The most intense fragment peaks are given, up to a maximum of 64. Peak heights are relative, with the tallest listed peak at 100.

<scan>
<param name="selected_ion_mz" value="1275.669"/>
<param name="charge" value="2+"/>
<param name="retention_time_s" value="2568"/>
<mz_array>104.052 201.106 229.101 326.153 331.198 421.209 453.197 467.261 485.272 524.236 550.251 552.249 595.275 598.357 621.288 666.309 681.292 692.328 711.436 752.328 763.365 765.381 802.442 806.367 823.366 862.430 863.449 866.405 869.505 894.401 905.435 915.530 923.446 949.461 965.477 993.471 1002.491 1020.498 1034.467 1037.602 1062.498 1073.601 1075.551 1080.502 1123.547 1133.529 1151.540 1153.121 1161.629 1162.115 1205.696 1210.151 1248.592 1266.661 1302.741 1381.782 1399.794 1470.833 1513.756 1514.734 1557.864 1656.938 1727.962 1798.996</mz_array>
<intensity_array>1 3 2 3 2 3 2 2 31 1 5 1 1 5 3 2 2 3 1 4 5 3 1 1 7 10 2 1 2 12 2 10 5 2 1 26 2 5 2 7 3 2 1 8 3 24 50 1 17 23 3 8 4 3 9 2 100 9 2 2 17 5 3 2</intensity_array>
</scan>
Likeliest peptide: MPPPEEAAAVSAPPPAPAGTLLPGPSK
How sure: very strong
Modified residues: none
Elemental formula: C115H184N28O35S
Monoisotopic mass: 2549.3200 Da
Intensity explained: 82%
Precursor neutral mass: 2549.323 Da
Explained peaks:
104.052: imm(M)
201.106: a2
229.101: b2
326.153: b3
331.198: y3
421.209: internal PPPE
453.197: internal PPEE
467.261: y5-H2O
485.272: y5
524.236: internal PPEEA
550.251: internal PPPEE
552.249: b5
595.275: internal PPEEAA
598.357: y6
621.288: internal PPPEEA
681.292: b6
711.436: y7
752.328: b7
823.366: b8
866.405: a9
869.505: y9
894.401: b9
965.477: a10
993.471: b10
1037.602: y11
1062.498: b11-H2O
1080.502: b11
1123.547: a12
1133.529: b12-H2O
1151.540: b12
1161.629: y25^2+
1205.696: y13
1210.151: y26^2+
1248.592: b13
1266.661: precursor-H2O^2+
1302.741: y14
1381.782: y15-H2O
1399.794: y15
1470.833: y16
1557.864: y17
1656.938: y18
1727.962: y19
1798.996: y20

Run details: Fragmentation mode: HCD. The sample consists of synthetic peptides.